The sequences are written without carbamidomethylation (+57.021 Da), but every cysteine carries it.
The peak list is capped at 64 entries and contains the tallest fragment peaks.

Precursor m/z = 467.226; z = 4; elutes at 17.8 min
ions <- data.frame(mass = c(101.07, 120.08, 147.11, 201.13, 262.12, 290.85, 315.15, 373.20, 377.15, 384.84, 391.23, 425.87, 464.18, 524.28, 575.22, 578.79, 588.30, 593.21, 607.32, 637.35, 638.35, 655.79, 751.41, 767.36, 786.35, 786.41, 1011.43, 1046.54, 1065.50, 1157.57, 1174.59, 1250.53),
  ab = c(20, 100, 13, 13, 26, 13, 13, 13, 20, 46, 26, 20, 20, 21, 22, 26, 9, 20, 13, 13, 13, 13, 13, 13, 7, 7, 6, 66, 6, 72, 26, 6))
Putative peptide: FNDSEVQGDAKHFPFK [confident]
Calculated mass: 1864.8744 Da
Matched intensity: 65%
Cleavages seen: 8 of 15
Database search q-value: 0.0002
Residues whose order the peaks leave open: F1-N2, G8-F13, P14-F15
Ions assigned: y1 at 147.11 | y3 at 391.23 | y9 at 1046.54 | y10 at 1174.59 | y11^2 at 637.35 | b2 at 262.12 | b3 at 377.15 | b4 at 464.18 | b5 at 593.21 | y10-NH3 at 1157.57 | y10-H2O^2 at 578.79 | b5-H2O at 575.22 | b12-H2O^2 at 655.79 | imm F at 120.08

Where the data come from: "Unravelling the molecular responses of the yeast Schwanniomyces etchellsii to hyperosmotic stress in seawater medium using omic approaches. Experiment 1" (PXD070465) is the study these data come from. Schwanniomyces etchellsii was grown in freshwater-based (YPD) or seawater-based (SW-YPD) medium and sampled at different growth stages. Proteomes were compared to find molecular features behind its halotolerance. Recorded for this sample: organism: Schwanniomyces etchellsii; strain: CECT 11406; material: yeast cells. Enzymatic digestion was performed using trypsin. Measured on TripleTOF 6600+.